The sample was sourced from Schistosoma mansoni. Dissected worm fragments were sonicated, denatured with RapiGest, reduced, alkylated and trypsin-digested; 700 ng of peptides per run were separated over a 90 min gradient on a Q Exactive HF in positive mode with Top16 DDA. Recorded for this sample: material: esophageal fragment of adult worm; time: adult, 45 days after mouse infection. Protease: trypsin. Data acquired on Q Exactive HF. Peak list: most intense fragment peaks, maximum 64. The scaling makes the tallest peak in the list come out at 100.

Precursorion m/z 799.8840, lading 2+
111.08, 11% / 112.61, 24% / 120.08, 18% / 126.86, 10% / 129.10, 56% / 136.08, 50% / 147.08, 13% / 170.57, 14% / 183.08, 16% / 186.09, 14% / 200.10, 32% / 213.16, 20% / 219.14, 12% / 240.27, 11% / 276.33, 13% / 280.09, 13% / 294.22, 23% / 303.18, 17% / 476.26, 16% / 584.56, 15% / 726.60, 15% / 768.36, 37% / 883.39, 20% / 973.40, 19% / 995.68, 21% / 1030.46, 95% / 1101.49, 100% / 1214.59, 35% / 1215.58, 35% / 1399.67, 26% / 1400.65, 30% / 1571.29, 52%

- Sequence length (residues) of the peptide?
  The peptide has 14 residues.

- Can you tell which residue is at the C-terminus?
  F, that is, phenylalanine.

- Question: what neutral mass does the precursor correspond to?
  The value is 1597.753 Da, the product of (m/z − 1.00728) and 2.

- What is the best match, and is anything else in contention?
  AQGQLAFDEYGRPF
Estimated probability: 0.99

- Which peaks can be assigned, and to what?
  {"y4+": 476.26, "y6+ +EY": 768.36, "y7+ +D": 883.39, "y8+ +F": 1030.46, "y9+ +A": 1101.49, "y10+ +L": 1214.59, "y12+ +GQ": 1399.67, "b2+ +AQ": 200.10, "b2-NH3+": 183.08, "internal-QG": 186.09, "immonium F": 120.08, "immonium Y": 136.08}

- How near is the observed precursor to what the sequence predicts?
  A theoretical m/z of 799.8835 puts the error at +0.6 ppm.

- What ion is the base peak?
  At m/z 1101.49 the ion is y9+, which denotes the last 9 residues (AFDEYGRPF), charge 1+.